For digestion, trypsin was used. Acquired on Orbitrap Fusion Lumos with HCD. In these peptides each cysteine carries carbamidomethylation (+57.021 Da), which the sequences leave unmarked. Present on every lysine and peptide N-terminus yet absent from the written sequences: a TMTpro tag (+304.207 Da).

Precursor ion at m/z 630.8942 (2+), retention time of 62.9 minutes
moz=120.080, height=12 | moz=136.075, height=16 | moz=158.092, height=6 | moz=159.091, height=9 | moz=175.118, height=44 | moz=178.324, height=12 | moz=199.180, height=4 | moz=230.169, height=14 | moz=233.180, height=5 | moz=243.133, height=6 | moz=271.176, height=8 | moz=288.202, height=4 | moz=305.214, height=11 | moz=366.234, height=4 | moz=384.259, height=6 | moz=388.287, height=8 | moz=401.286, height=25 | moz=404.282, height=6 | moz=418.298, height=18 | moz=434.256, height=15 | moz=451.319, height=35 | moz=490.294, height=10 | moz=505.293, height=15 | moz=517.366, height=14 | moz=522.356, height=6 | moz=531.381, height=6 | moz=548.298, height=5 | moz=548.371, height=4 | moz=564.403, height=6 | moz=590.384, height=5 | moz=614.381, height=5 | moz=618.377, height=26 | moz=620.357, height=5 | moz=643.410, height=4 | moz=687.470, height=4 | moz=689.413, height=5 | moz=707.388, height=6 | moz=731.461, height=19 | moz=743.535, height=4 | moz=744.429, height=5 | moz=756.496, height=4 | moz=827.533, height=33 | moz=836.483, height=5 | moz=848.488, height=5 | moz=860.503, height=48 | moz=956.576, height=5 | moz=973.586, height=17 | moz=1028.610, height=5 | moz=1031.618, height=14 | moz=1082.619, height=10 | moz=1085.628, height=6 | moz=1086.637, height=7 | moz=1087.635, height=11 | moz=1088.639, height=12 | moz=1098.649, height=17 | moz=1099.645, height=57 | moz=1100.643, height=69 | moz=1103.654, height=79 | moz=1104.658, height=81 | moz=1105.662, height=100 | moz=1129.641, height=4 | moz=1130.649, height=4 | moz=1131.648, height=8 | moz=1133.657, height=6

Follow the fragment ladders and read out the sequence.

Precursor record: m/z 630.8942 | charge 2+ | neutral mass 1259.774 Da.

In the y series, reading runs from the C-terminus and begins at water plus a proton (19.018):
y1 175.118: +156.100 = R
y2 288.202: +113.084 = L/I
y3 401.286: +113.084 = L/I
y5 643.410: +242.124 = a gap that fits E + L/I (order open)
y6 756.496: +113.086 = L/I
y7 827.533: +71.037 = A
Remaining mass between the last y ion and MH+: 433.25 = E with the terminal +304.21

We read the b series from the N-terminus, starting from a proton (1.007):
b1 434.256: +433.249 = E with the terminal +304.21
b2 505.293: +71.037 = A
b3 618.377: +113.084 = L/I
b4 731.461: +113.084 = L/I
b5 860.503: +129.042 = E
b6 973.586: +113.083 = L/I
Spacing between the final b ion and MH+ minus water: 269.18 = a gap that fits L/I + R (order open)

Sequence matched: EALLELLR (theoretical mass 1259.777 Da). The mass differences alone cannot distinguish L from I.

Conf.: high
Explained peaks:
158.09 y1-17
175.12 y1
271.18 y2-17
288.20 y2
305.21 cleaved tag
384.26 y3-17
401.29 y3
434.26 b1
505.29 b2
590.38 a3
618.38 b3
643.41 y5
731.46 b4
756.50 y6
827.53 y7
860.50 b5
973.59 b6